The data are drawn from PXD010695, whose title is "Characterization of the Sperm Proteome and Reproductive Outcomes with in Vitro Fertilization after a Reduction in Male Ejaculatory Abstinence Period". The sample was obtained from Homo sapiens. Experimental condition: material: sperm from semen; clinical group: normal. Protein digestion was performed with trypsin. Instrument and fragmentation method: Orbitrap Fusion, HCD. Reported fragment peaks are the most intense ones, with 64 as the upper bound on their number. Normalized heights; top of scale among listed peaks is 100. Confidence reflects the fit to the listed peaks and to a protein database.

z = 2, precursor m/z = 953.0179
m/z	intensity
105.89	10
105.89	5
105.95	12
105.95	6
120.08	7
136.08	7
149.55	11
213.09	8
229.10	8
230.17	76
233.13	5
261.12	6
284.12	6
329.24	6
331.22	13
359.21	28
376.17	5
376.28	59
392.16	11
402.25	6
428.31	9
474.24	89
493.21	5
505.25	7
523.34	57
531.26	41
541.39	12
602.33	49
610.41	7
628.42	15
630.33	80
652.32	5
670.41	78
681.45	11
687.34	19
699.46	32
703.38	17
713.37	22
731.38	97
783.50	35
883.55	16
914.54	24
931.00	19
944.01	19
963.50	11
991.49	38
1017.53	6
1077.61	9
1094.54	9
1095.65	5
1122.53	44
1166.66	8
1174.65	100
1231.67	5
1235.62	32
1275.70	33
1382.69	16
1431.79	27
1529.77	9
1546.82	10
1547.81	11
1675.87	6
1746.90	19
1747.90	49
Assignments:
| m/z | ion |
|---|---|
| 376.28 | y1 +K[+229.1629] |
| 523.34 | y2 +F |
| 670.41 | y3 +F |
| 783.50 | y4 +I |
| 914.54 | y5 +M |
| 1077.61 | y6 +Y |
| 1174.65 | y7 +P |
| 1275.70 | y8 +T |
| 1431.79 | y10 +GV |
| 1546.82 | y11 +D |
| 359.21 | b1 +[+229.1629]-E |
| 474.24 | b2 +D |
| 531.26 | b3 +G |
| 630.33 | b4 +V |
| 731.38 | b5 +T |
| 991.49 | b7 +PY |
| 1122.53 | b8 +M |
| 1235.62 | b9 +I |
| 1382.69 | b10 +F |
| 1529.77 | b11 +F |
| 713.37 | b5-18 |
| 331.22 | a1 |
| 602.33 | a4 |
| 703.38 | a5 |
| 963.50 | a7 |
| 1094.54 | a8 |
| 944.01 | precursor-18^2+ |
| 233.13 | internal PY-28 |
| 261.12 | internal PY |
| 392.16 | internal PYM |
| 493.21 | internal TPYM |
| 505.25 | internal PYMI |
| 652.32 | internal PYMIF |
| 120.08 | imm(F) |
| 136.08 | imm(Y) |
| 230.17 | cleaved tag |
| 1547.81 | y11 iso1 |
Ranking:
1. [+229.1629]-EDGVTPYMIFFK[+229.1629], secure
Calculated monoisotopic mass: 1904.0160 Da | Precursor mass error: +2.8 ppm | Share of listed intensity explained: 78% | Bond coverage: 11 of 11 | Protein match: Translationally-controlled tumor protein (TPT1, P13693) | Location: 153-164 | Precursor neutral mass: 1904.021 Da | Residues the ladder does not order: none